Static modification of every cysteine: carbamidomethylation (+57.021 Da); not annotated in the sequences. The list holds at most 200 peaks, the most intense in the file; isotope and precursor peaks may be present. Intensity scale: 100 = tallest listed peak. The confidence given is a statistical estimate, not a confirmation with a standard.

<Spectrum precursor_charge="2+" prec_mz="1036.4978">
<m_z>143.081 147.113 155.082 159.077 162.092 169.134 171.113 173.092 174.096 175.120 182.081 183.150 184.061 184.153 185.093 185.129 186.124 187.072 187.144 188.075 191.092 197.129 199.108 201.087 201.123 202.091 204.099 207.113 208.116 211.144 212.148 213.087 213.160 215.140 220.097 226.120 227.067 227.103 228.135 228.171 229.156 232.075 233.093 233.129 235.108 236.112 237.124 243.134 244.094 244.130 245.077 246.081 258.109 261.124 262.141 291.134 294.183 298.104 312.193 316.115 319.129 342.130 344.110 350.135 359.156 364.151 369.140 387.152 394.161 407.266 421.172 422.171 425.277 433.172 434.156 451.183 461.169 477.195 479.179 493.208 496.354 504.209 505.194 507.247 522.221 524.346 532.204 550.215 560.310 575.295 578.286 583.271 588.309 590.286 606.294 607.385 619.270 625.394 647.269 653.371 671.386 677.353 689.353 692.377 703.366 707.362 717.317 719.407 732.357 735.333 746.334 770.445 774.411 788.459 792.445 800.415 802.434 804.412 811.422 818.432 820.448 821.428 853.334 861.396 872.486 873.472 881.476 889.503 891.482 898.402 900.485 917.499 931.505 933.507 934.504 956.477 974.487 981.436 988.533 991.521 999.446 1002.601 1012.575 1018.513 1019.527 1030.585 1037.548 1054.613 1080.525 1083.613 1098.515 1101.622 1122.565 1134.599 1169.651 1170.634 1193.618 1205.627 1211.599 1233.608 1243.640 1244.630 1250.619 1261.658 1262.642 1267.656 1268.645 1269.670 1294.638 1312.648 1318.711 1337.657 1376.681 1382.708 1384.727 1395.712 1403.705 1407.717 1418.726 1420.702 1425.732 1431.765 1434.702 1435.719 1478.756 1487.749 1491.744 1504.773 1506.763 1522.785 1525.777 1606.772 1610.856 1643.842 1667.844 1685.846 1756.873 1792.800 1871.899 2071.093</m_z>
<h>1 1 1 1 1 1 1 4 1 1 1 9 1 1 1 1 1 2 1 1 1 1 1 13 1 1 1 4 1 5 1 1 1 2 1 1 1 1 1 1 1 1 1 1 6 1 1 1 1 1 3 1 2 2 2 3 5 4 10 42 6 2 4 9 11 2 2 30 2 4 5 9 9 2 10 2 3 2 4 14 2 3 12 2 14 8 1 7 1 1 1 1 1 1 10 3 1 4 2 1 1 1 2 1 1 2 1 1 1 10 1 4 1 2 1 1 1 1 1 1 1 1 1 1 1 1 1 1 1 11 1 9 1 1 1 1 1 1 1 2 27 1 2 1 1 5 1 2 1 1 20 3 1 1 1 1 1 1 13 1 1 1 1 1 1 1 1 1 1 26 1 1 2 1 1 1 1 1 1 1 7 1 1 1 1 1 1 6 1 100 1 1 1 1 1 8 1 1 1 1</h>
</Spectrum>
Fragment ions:
m/z 147.113: y1 +K
m/z 262.141: y2 +D
m/z 422.171: y3 +C
m/z 493.208: y4 +A
m/z 606.294: y5 +I
m/z 735.333: y6 +E
m/z 898.402: y7 +Y
m/z 999.446: y8 +T
m/z 1098.515: y9 +V
m/z 1211.599: y10 +L
m/z 1312.648: y11 +T
m/z 1425.732: y12 +I
m/z 1522.785: y13 +P
m/z 1685.846: y14 +Y
m/z 1756.873: y15 +A
m/z 1871.899: y16 +D
m/z 201.087: b2 +AE
m/z 316.115: b3 +D
m/z 387.152: b4 +A
m/z 550.215: b5 +Y
m/z 647.269: b6 +P
m/z 861.396: b8 +IT
m/z 974.487: b9 +L
m/z 1337.657: b12 +VTY
m/z 244.130: y2-H2O
m/z 981.436: y8-H2O
m/z 1294.638: y11-H2O
m/z 1407.717: y12-H2O
m/z 1504.773: y13-H2O
m/z 1667.844: y14-H2O
m/z 298.104: b3-H2O
m/z 369.140: b4-H2O
m/z 532.204: b5-H2O
m/z 956.477: b9-H2O
m/z 173.092: a2
m/z 359.156: a4
m/z 522.221: a5
m/z 619.270: a6
m/z 159.077: int(DA-CO)
m/z 183.150: int(PI-CO)
m/z 185.129: int(IA)
m/z 187.072: int(DA)
m/z 187.144: int(IT-CO)
m/z 197.129: int(IT-H2O)
m/z 201.123: int(VT)
m/z 207.113: int(AY-CO)
m/z 211.144: int(PI)
m/z 213.160: int(LV)
m/z 215.140: int(IT)
m/z 227.067: int(ED-H2O)
m/z 232.075: int(AC)
m/z 233.129: int(YP-CO)
m/z 235.108: int(AY)
m/z 243.134: int(EI)
m/z 245.077: int(ED)
m/z 261.124: int(YP)
m/z 294.183: int(PIT-H2O)
m/z 312.193: int(PIT)
m/z 350.135: int(DAY)
m/z 394.161: int(TYE)
m/z 425.277: int(PITL)
m/z 479.179: int(EDAY)
m/z 507.247: int(TYEI)
m/z 524.346: int(PITLV)
m/z 625.394: int(PITLVT)
m/z 174.096: a2 iso1
m/z 184.153: int(PI-CO) iso1
m/z 188.075: int(DA) iso1
m/z 202.091: b2 iso1
m/z 208.116: int(AY-CO) iso1
m/z 212.148: int(PI) iso1
m/z 236.112: int(AY) iso1
m/z 246.081: int(ED) iso1
Peptide: AEDAYPITLVTYEIACDK (confident, 99%)
Mods: only the fixed ones
Monoisotopic mass: 2070.9820 Da
From protein: Phosphate-binding protein (pstS1, A0ABY3Z5U7)
Location: 308-325
Protein's organism: Streptomyces rimosus
Precursor neutral mass: 2070.981 Da
Stretches of unproven order: A1-E2

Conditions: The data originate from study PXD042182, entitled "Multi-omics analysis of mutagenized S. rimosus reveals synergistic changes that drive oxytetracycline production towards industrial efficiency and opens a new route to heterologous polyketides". Species: Streptomyces rimosus subsp. rimosus. Experimental condition: material: cells. Proteins were cut into peptides with trypsin. Acquisition was done on Q Exactive HF. Multiply charged fragments may be listed at their singly charged m/z, since the data were charge-deconvoluted.